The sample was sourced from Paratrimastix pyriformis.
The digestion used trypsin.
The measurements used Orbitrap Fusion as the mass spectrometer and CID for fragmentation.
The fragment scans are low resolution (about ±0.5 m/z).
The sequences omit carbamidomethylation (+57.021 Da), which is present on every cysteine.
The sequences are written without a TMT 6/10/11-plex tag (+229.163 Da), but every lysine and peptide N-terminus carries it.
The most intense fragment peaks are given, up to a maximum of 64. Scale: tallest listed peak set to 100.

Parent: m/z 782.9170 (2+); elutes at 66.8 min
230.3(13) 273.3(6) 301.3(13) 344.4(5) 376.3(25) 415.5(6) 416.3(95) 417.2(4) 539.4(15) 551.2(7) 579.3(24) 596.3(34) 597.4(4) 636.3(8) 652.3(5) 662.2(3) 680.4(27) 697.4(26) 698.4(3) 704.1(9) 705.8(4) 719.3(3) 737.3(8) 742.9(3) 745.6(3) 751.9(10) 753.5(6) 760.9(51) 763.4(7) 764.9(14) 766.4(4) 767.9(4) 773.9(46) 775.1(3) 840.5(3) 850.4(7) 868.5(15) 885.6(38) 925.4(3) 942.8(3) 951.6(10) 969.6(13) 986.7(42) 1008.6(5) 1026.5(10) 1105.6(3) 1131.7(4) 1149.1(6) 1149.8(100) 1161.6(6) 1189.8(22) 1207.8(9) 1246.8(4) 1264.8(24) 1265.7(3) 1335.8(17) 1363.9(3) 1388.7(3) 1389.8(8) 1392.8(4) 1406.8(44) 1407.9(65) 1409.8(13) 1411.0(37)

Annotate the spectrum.
y1+ +K = 376.3; y2+ +Y = 539.4; y3+ +G = 596.3; y4+ +T = 697.4; y6+ +TS = 885.6; y7+ +T = 986.7; y8+ +Y = 1149.8; y9+ +D = 1264.8; b1+ +A = 301.3; b2+ +D = 416.3; b3+ +Y = 579.3; b4+ +T = 680.4; b6+ +TS = 868.5; b7+ +T = 969.6; b8+ +G = 1026.5; b9+ +Y = 1189.8; y5-H2O+ = 766.4; y8-H2O+ = 1131.7; y9-H2O+ = 1246.8; b4-H2O+ = 662.2; b5-H2O+ = 763.4; b6-H2O+ = 850.4; b7-H2O+ = 951.6; b8-H2O+ = 1008.6; a1+ = 273.3; a3+ = 551.2; a4+ = 652.3; a5+ = 753.5; a6+ = 840.5; a9+ = 1161.6; prec-H2O++ = 773.9; b2+ isotope = 417.2; y3+ isotope = 597.4; y4+ isotope = 698.4; y9+ isotope = 1265.7

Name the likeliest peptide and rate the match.
ADYTTSTGYK 99%

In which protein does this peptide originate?
Uncharacterized protein (PAPYR_6931, A0ABQ8UEA1), residues 247 to 256.

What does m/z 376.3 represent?
Assignment for m/z 376.3: y1+, i.e. the last residue (K), charge 1+.

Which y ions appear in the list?
y1, y2, y3, y4, y6, y7, y8 and y9.